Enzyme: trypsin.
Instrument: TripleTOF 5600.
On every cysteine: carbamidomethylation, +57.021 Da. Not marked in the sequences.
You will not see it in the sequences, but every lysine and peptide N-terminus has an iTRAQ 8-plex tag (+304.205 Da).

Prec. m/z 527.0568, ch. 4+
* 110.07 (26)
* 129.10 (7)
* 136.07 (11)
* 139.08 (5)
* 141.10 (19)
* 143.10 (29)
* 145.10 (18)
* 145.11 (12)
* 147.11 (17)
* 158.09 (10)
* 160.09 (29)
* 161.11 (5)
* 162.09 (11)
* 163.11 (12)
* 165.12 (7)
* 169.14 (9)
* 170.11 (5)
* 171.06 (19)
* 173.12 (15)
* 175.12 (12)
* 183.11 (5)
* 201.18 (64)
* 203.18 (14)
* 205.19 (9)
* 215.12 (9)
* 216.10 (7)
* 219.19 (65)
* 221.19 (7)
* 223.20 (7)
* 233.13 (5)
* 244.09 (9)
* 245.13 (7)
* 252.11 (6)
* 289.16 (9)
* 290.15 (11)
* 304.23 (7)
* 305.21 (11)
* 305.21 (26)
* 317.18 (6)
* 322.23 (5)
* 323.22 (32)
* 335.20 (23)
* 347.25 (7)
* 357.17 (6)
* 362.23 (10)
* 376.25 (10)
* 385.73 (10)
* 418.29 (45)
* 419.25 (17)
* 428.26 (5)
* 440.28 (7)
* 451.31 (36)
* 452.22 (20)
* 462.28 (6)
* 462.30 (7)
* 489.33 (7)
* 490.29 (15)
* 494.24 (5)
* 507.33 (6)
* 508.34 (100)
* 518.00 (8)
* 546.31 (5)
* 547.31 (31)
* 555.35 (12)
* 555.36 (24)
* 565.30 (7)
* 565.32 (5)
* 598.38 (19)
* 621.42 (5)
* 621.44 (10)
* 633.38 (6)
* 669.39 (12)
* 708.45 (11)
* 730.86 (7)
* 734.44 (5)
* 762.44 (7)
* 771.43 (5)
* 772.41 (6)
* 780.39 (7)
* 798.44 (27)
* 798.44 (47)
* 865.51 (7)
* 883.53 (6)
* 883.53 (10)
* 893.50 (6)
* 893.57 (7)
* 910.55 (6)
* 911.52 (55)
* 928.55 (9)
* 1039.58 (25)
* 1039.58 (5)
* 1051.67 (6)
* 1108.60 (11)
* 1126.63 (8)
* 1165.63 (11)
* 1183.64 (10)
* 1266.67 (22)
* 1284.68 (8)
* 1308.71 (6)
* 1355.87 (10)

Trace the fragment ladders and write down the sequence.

Precursor neutral mass is 2104.198 Da (m/z 527.0568, charge state 4+).

Series: y; read from: C-terminus; start: water plus a proton (19.018):
y1 451.31: +432.29 = K(+304.21)
y2 508.34: +57.03 = G
y3 621.42: +113.08 = L/I
y4 708.45: +87.03 = S
How far from the last y ion to MH+? 1396.76 = a gap of unknown composition

In the b series, reading runs from the N-terminus and begins at a proton (1.007):
b1 418.29: +417.28 = L/I with the terminal +304.21
b2 555.36: +137.07 = H
b3 669.39: +114.03 = N
b4 798.44: +129.05 = E
b5 911.52: +113.08 = L/I
b6 1039.58: +128.06 = Q
b7 1126.63: +87.05 = S
b8 1183.64: +57.01 = G
b9 1284.68: +101.04 = T

Given the precursor mass, the b ion at 1284.68 and the y ion at 708.45 break bonds that are 113.08 apart: L/I

The peptide comes out as LHNELQSGTLSLGK, calculated mass 2104.210 Da. The masses do not tell L from I, so that choice is not read from the ladders.

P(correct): 99%
Fragment ions: 110.07 = immonium H | 305.21 = cleaved tag | 335.20 = b3^2 | 357.17 = int(NEL) | 418.29 = b1 | 451.31 = y1 | 508.34 = y2 | 555.36 = b2 | 621.42 = y3 | 669.39 = b3 | 708.45 = y4 | 798.44 = b4 | 883.53 = a5 | 893.50 = b5-18 | 911.52 = b5 | 1039.58 = b6 | 1108.60 = b7-18 | 1126.63 = b7 | 1165.63 = b8-18 | 1183.64 = b8 | 1266.67 = b9-18 | 1284.68 = b9